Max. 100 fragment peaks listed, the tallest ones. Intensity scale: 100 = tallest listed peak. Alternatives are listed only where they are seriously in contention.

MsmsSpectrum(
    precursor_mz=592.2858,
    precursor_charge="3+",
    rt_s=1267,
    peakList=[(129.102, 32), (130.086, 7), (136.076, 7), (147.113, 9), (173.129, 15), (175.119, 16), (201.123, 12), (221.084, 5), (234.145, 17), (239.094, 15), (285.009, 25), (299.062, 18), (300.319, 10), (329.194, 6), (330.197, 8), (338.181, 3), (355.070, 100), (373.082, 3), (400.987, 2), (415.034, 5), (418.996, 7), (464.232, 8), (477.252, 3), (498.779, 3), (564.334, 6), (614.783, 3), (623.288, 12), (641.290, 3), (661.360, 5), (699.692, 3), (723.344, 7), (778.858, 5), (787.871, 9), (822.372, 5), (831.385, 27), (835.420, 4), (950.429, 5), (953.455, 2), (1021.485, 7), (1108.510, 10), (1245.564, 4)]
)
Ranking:
* LSESLHSADENKTESK: 0.99
Elemental formula: C72H119N21O31
Calculated mass: 1773.8381 Da
Precursor mass error: -1.4 ppm
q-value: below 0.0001
Precursor neutral mass: 1773.836 Da
Order not fixed by the main ion series: S4-L5, E10-K12, T13-E14
Peak assignments:
129.102 y1-H2O
130.086 y1-NH3
147.113 y1
173.129 a2
201.123 b2
234.145 y2
338.181 SLH internal
464.232 y4
614.783 y11-NH3++
623.288 y11++
723.344 y13++
778.858 y14-H2O++
787.871 y14++
822.372 y15-H2O++
831.385 y15++
835.420 y7
950.429 y8
1021.485 y9
1108.510 y10
1245.564 y11

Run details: Organism of origin: Mus musculus. Sample conditions: material: nuclear extract; extract: GFP-trap immunoprecipitate. The enzyme used for digestion was trypsin. Mass spectrometer Q Exactive HF-X, fragmentation HCD.